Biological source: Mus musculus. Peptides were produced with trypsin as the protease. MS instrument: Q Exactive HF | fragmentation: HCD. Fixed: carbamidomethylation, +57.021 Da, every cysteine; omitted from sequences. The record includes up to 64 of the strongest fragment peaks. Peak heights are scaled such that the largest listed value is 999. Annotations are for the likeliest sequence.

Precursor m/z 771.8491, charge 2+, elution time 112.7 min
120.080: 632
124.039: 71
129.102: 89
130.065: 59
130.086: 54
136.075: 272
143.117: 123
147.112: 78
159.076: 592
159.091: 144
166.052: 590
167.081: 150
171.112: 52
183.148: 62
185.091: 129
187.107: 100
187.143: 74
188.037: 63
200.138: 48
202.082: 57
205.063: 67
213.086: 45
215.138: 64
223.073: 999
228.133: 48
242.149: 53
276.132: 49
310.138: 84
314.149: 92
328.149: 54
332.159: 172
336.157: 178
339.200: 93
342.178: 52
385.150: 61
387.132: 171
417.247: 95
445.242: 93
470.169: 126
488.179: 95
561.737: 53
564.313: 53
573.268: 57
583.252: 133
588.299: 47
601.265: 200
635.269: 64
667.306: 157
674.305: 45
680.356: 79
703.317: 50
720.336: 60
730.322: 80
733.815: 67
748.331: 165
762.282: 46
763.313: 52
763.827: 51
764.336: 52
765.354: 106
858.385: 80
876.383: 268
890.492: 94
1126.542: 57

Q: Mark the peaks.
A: 166.05 (y1), 223.07 (y2), 336.16 (y3), 667.31 (y6), 387.13 (b3), 488.18 (b4), 601.27 (b5), 748.33 (b6), 876.38 (b7), 159.08 (y2-CH4SO), 205.06 (y2-H2O), 470.17 (b4-H2O), 583.25 (b5-H2O), 730.32 (b6-H2O), 858.39 (b7-H2O), 573.27 (a5), 720.34 (a6), 143.12 (IG-CO internal), 167.08 (PS-H2O internal), 171.11 (IG internal), 185.09 (PS internal), 187.14 (TL-CO internal), 215.14 (TL internal), 276.13 (FQ internal), 310.14 (PET-H2O internal), 314.15 (PSF-H2O internal), 328.15 (PET internal), 332.16 (PSF internal), 445.24 (PSFI internal), 588.30 (PETLF internal), 120.08 (F immonium)

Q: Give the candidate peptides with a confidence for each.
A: CPETLFQPSFIGM[Oxidation], 0.99

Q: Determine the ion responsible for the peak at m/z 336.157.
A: The ion y3 gives the peak at m/z 336.157; it corresponds to the last 3 residues (IGM), charge 1+.

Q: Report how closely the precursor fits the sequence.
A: By calculation the m/z is 771.8520, which means an error of -3.8 ppm.

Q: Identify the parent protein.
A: Actin, alpha skeletal muscle (Acta1, P68134), residues 259 to 271 (shared; other genes: 4).